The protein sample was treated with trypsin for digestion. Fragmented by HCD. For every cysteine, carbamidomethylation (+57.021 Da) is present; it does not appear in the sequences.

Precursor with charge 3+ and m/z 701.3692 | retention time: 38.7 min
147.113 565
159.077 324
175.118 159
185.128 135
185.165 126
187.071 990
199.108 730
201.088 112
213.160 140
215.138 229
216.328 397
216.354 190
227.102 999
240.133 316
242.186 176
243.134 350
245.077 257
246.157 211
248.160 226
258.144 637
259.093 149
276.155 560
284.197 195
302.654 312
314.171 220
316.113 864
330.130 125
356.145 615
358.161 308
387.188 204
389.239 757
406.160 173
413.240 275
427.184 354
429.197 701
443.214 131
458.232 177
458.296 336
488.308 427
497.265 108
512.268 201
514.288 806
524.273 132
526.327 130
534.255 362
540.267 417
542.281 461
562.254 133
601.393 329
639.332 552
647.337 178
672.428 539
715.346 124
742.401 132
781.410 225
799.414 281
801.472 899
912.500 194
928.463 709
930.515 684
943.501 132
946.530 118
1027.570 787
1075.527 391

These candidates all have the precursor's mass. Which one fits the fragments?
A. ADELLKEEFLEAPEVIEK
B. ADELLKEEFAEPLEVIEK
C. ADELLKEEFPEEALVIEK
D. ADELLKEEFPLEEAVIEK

(C)
Count the b and y ions that match: 13 for A, 13 for B, 17 for C and 14 for D.

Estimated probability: 0.99
Fragment annotation:
m/z 147.11: y1
m/z 159.08: a2
m/z 185.13: internal AL
m/z 185.17: internal LV-CO
m/z 187.07: b2
m/z 199.11: internal PE-CO
m/z 201.09: internal EA
m/z 213.16: internal LV
m/z 215.14: internal EL-CO
m/z 227.10: internal PE
m/z 242.19: internal LK
m/z 243.13: internal EL
m/z 245.08: internal DE
m/z 258.14: y2-H2O
m/z 259.09: internal EE
m/z 276.16: y2
m/z 284.20: internal ALV
m/z 314.17: internal EAL
m/z 316.11: b3
m/z 330.13: internal EEA
m/z 356.15: internal PEE
m/z 358.16: internal DEL
m/z 387.19: internal KEE
m/z 389.24: y3
m/z 406.16: internal EEF
m/z 413.24: internal EALV
m/z 427.18: internal PEEA
m/z 429.20: b4
m/z 443.21: internal EEAL
m/z 488.31: y4
m/z 514.29: y9 2+
m/z 524.27: b5-H2O
m/z 534.26: internal KEEF
m/z 540.27: internal PEEAL
m/z 542.28: b5
m/z 601.39: y5
m/z 639.33: internal PEEALV
m/z 672.43: y6
m/z 781.41: b7-H2O
m/z 799.41: b7
m/z 801.47: y7
m/z 912.50: y8-H2O
m/z 928.46: b8
m/z 930.52: y8
m/z 1027.57: y9
m/z 1075.53: b9